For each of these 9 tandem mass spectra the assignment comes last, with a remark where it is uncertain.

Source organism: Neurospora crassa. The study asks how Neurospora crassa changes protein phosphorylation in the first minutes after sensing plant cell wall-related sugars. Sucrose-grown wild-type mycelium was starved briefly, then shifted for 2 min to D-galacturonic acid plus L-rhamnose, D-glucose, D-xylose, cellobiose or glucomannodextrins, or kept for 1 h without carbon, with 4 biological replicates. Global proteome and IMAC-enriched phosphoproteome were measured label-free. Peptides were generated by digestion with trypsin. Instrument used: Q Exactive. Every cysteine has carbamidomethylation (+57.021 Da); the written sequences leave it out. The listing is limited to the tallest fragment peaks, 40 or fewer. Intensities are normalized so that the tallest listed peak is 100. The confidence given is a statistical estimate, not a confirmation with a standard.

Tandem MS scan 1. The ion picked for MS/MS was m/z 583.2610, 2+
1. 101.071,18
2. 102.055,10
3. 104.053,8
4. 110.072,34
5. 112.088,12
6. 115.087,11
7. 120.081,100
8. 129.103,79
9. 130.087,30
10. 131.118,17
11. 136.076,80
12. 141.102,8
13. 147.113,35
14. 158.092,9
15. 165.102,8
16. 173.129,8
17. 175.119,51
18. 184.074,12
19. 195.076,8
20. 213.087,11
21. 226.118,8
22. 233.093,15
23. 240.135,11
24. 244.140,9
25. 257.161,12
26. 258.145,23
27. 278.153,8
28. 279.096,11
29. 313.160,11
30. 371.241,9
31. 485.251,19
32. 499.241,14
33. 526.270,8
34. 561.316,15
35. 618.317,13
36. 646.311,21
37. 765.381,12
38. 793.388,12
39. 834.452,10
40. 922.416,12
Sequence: RSS[+79.9663]WFFQK - probable; or RS[+79.9663]SWFFQK - unlikely
Localization is not certain.
Modifications: phosphorylation on S3 | Elemental formula: C52H73N14O15P | Precursor mass error: -3.7 ppm | Explained intensity: 47% | Source protein: Kinesin heavy chain (kin, P48467) | Precursor neutral mass: 1164.507 Da
Peak annotations, taking the likeliest candidate:
y1+: 147.113
b2+: 244.140
y1-H2O+: 129.103
y1-NH3+: 130.087
y2-H2O+: 257.161
y2-NH3+: 258.145
b3-H3PO4+: 313.160
b4-H3PO4+: 499.241
b5-H3PO4+: 646.311
b6-H3PO4+: 793.388
immonium Q: 101.071
immonium R-NH3: 112.088
immonium F: 120.081

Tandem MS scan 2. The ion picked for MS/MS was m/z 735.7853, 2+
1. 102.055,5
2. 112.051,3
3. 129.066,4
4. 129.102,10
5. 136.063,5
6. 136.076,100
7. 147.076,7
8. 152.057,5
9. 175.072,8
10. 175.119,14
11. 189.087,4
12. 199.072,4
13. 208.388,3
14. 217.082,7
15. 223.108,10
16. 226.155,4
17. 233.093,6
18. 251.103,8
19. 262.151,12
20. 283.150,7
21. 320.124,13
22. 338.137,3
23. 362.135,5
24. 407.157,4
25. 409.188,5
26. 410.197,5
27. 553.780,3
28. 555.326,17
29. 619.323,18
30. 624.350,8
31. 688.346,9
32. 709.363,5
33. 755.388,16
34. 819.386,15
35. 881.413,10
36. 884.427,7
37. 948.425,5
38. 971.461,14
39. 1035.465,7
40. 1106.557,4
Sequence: SSYSEMS[+79.9663]PLM[+15.9949]SR - confident
Modifications: phosphorylation on S7 and oxidation on M10 | Elemental formula: C56H92N15O25PS2 | Precursor mass error: -0.5 ppm | Explained intensity: 71% | Source protein: Nitrogen metabolite repression protein nmr (nmr, P23762) | Precursor neutral mass: 1469.556 Da
Peak annotations:
y1+: 175.119
y2+: 262.151
y3+: 409.188
y5+: 619.323
b2+: 175.072
b3+: 338.137
y5-CH4SO+: 555.326
y6-H3PO4+: 688.346
y7-H3PO4+: 819.386
y7-H3PO4++: 410.197
y8-H3PO4+: 948.425
y9-H3PO4+: 1035.465
b3-H2O+: 320.124
b4-H2O+: 407.157
a2+: 147.076
SE-CO internal: 189.087
SE-H2O internal: 199.072
SE internal: 217.082
SY-CO internal: 223.108
SY-H2O internal: 233.093
SY internal: 251.103
immonium E: 102.055
immonium Y: 136.076

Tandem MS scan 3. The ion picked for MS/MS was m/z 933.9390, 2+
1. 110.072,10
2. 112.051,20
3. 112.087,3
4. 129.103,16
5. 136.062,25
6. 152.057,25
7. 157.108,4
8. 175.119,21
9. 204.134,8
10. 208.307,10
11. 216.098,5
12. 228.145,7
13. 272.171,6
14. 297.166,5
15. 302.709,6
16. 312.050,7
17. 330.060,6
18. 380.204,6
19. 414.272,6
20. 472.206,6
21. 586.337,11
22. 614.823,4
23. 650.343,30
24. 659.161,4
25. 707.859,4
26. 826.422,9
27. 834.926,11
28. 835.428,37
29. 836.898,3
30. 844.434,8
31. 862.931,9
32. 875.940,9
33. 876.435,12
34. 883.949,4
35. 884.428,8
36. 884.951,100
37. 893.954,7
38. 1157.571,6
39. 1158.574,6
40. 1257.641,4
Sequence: TAIS[+79.9663]DATGQEARPVSQR - possible; or T[+79.9663]AISDATGQEARPVSQR - unlikely
Localization is not certain.
Source protein: S-adenosyl-L-methionine-dependent methyltransferase (NCU00401, U9W8L7) | Precursor neutral mass: 1865.863 Da
Peak annotations, taking the likeliest candidate:
y1+: 175.119
y5+: 586.337
y11++: 614.823
y12++: 650.343
y13++: 707.859
y1-H2O+: 157.108
p-H3PO4++: 884.951
immonium R-NH3: 112.087

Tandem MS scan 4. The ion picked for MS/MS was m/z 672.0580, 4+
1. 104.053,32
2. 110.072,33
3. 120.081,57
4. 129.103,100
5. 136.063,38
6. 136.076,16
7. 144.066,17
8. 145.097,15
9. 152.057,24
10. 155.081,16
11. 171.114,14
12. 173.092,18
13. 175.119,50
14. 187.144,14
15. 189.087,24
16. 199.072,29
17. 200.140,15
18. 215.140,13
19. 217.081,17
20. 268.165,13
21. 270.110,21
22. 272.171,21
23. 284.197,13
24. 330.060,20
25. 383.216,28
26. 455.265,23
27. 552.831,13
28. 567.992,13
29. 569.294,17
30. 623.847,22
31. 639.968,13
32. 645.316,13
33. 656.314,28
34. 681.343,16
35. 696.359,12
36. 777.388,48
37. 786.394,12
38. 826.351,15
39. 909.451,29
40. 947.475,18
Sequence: DTATATLASMAPPMHIS[+79.9663]PGVSADAHR - unlikely; or DTATAT[+79.9663]LASMAPPMHISPGVSADAHR - unlikely; or DTATATLAS[+79.9663]MAPPMHISPGVSADAHR - unlikely; or DTAT[+79.9663]ATLASMAPPMHISPGVSADAHR - unlikely
Localization is not certain.
Precursor neutral mass: 2684.203 Da
Peak annotations, taking the likeliest candidate:
y1+: 175.119
y3+: 383.216
y6+: 656.314
y9+: 909.451
b2+: 217.081
y15-H3PO4++: 777.388
b2-H2O+: 199.072
b3-H2O+: 270.110
a2+: 189.087
immonium M: 104.053
immonium H: 110.072

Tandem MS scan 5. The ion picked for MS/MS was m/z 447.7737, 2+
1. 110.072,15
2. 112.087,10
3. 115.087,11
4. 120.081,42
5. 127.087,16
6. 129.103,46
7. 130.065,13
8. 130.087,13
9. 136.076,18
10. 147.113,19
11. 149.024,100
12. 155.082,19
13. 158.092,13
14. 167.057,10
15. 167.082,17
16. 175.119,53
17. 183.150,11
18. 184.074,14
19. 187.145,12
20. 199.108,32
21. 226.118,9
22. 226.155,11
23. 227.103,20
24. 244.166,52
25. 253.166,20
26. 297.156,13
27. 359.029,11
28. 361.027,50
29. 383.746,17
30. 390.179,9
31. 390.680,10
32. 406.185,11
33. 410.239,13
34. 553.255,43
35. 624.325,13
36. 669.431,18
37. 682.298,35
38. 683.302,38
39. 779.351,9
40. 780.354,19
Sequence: AGPGAALLPK - probable
Modifications: none | Elemental formula: C41H71N11O11 | Precursor mass error: -0.7 ppm | Explained intensity: 20% | Source protein: Large ribosomal subunit protein mL61 (mrp49, Q7RWZ7) | Precursor neutral mass: 893.533 Da
Peak annotations:
y1+: 147.113
y2+: 244.166
y7+: 669.431
y8++: 383.746
b3+: 226.118
y1-H2O+: 129.103
y1-NH3+: 130.087
y2-H2O+: 226.155

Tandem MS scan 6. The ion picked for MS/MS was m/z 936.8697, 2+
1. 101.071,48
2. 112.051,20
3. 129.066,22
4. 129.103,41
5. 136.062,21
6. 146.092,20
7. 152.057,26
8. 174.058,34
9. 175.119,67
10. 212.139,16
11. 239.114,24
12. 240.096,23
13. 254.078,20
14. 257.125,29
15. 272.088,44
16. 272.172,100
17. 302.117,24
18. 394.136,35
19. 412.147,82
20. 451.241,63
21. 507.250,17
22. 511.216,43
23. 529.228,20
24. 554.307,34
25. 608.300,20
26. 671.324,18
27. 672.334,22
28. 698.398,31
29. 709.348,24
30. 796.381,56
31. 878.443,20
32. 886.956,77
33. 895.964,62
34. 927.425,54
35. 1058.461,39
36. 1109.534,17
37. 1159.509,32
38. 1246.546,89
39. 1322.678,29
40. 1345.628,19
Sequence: S[+79.9663]SDGTVSTMMSTTSSTGR - possible; or SS[+79.9663]DGTVSTMMSTTSSTGR - unlikely; or SSDGT[+79.9663]VSTMMSTTSSTGR - unlikely
Localization is not certain.
Source protein: Rho1 (rho-4, V5IP74) | Precursor neutral mass: 1871.725 Da
Peak annotations, taking the likeliest candidate:
y1+: 175.119
y5+: 507.250
y6+: 608.300
y7+: 709.348
y8+: 796.381
y9+: 927.425
y10+: 1058.461
y11+: 1159.509
y12+: 1246.546
b3-H3PO4+: 272.088
b6-H3PO4+: 529.228

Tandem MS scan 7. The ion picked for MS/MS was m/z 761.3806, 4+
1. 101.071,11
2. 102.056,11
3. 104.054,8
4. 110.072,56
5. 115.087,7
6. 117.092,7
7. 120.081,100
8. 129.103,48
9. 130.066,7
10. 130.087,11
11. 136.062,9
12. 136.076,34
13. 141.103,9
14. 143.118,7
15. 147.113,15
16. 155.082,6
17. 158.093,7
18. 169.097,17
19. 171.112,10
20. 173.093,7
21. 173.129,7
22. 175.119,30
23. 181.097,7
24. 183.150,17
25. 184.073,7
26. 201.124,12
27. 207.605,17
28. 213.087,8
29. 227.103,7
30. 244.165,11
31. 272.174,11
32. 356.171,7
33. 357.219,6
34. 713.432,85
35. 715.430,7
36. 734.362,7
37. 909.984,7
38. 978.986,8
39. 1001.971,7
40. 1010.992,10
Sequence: LSGVT[+79.9663]PLHLASLSGNLSIAAMILS[+79.9663]SSNTK - unlikely; or LSGVT[+79.9663]PLHLASLSGNLSIAAMILSSS[+79.9663]NTK - unlikely; or LSGVT[+79.9663]PLHLASLSGNLSIAAMILSS[+79.9663]SNTK - unlikely
Localization is not certain.
Precursor neutral mass: 3041.493 Da
Peak annotations, taking the likeliest candidate:
y1+: 147.113
b2+: 201.124
b4+: 357.219
y1-H2O+: 129.103
y1-NH3+: 130.087
y3-NH3++: 173.093
y19-NH3++: 978.986
a2+: 173.129
immonium M: 104.054
immonium H: 110.072

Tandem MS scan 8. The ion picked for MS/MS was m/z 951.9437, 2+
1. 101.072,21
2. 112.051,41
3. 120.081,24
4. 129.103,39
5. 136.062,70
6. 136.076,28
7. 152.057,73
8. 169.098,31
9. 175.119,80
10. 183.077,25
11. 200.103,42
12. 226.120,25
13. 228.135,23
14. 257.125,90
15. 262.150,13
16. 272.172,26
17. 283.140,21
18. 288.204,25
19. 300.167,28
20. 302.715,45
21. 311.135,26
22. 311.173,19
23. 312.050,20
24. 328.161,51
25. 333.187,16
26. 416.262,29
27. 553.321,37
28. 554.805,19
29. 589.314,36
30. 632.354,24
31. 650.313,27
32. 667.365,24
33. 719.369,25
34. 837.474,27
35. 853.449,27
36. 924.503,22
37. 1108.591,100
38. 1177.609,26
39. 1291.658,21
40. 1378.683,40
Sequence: AQGAVSNS[+79.9663]PSSGLNHQLR - confident
Modifications: phosphorylation on S8 | Elemental formula: C74H124N27O30P | Precursor mass error: -0.9 ppm | Explained intensity: 56% | Source protein: Translation initiation factor eIF4E3 (NCU09546, Q7S2B5) | Precursor neutral mass: 1901.873 Da
Peak annotations:
y1+: 175.119
y2+: 288.204
y3+: 416.262
y4+: 553.321
y5+: 667.365
y7+: 837.474
y8+: 924.503
y10+: 1108.591
b2+: 200.103
b3+: 257.125
b4+: 328.161
y11-H3PO4+: 1177.609
y11-H3PO4++: 589.314
y12-H3PO4+: 1291.658
y13-H3PO4+: 1378.683
b2-NH3+: 183.077
b4-NH3+: 311.135
a4+: 300.167
LN internal: 228.135
immonium Q: 101.072

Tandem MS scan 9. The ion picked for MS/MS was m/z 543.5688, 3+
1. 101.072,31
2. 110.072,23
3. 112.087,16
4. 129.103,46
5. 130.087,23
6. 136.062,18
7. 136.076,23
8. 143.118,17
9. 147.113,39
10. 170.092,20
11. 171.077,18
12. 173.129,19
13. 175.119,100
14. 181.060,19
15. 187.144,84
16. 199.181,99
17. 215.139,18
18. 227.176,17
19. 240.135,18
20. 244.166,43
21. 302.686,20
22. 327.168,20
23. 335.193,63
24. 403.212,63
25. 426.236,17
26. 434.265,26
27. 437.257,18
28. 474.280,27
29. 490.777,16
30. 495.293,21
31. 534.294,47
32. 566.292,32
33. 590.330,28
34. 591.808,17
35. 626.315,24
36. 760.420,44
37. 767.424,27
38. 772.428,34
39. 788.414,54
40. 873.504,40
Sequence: QSS[+79.9663]DSGRPM[+15.9949]AIPMR - unlikely; or QS[+79.9663]SDSGRPM[+15.9949]AIPMR - unlikely
Localization is not certain.
Precursor neutral mass: 1627.685 Da
Peak annotations, taking the likeliest candidate:
y1+: 175.119
y3+: 403.212
y10++: 566.292
y7-CH4SO+: 767.424
y10-CH4SO++: 534.294
a1+: 101.072
immonium R-NH3: 112.087